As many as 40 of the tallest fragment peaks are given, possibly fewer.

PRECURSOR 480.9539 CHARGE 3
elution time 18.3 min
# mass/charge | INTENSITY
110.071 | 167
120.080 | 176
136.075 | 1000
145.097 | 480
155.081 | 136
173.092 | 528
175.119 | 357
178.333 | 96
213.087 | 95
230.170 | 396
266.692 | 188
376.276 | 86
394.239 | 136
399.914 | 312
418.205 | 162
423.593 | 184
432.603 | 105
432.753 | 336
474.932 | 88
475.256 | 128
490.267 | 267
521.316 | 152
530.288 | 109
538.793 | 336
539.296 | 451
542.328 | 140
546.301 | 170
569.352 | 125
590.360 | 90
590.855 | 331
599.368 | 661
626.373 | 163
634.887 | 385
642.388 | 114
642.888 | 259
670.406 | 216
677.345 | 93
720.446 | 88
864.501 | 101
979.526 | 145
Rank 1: TAAPSVRPEK[TMT6plex]R
Posterior probability: 99%
Mods: a TMT 6/10/11-plex tag on K10 | Calculated mass: 1439.8412 Da | Explained intensity: 48% | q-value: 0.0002 | Protein: Ribosome biogenesis protein BOP1 (BOP1, Q14137) | Observed mass: 1439.840 Da
Ions assigned: 175.12 y1+ | 266.69 y2++ | 599.37 y8++ | 399.91 y8+++ | 634.89 y9++ | 423.59 y9+++ | 670.41 y10++ | 173.09 b2+ | 542.33 y7-NH3++ | 590.36 y8-H2O++ | 590.86 y8-NH3++ | 626.37 y9-NH3++ | 155.08 b2-H2O+ | 145.10 a2+ | 230.17 cleaved tag

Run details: Sample source (organism): Homo sapiens. Sample conditions: material: cultured cells. The proteins had been digested by trypsin. The measurements used Orbitrap Fusion Lumos as the mass spectrometer and HCD for fragmentation.